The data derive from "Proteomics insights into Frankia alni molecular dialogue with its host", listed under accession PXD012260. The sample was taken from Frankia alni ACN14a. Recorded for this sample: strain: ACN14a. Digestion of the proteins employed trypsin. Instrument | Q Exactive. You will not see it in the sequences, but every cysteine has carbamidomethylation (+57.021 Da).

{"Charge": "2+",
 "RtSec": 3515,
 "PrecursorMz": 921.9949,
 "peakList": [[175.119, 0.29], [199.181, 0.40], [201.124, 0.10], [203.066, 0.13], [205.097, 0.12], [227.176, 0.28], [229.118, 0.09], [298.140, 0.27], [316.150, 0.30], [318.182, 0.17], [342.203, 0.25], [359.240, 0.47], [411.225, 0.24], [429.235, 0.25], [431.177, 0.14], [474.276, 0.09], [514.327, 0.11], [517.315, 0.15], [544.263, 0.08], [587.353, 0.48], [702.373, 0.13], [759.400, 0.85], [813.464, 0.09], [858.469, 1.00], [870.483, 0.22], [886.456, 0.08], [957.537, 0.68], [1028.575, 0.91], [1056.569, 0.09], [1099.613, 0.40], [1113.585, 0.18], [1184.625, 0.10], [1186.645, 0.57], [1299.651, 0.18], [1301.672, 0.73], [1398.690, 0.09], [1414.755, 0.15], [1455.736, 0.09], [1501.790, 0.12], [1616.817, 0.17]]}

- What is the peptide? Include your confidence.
  LLDSLDSAAVVGDLDALR (0.99)

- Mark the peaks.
  175.119: y(1), 359.240: y(3), 587.353: y(5), 702.373: y(6), 759.400: y(7), 858.469: y(8), 957.537: y(9), 1028.575: y(10), 1099.613: y(11), 1186.645: y(12), 1301.672: y(13), 1414.755: y(14), 1501.790: y(15), 1616.817: y(16), 227.176: b(2), 342.203: b(3), 429.235: b(4), 886.456: b(9), 411.225: b(4)-H2O, 199.181: a(2), 201.124: SL internal, 203.066: DS internal, 229.118: LD internal, 298.140: LDS-H2O internal, 316.150: LDS internal, 431.177: DSLD internal
Probably co-isolated: GFLAGVDAGWGGPAAWAIK, 2+, precursor 922.48. Ions: 205.097: b(2), 318.182: b(3), 517.315: y(4), 813.464: y(8), 870.483: y(9), 1056.569: y(10), 1113.585: y(11), 1184.625: y(12), 1299.651: y(13), 1455.736: y(15)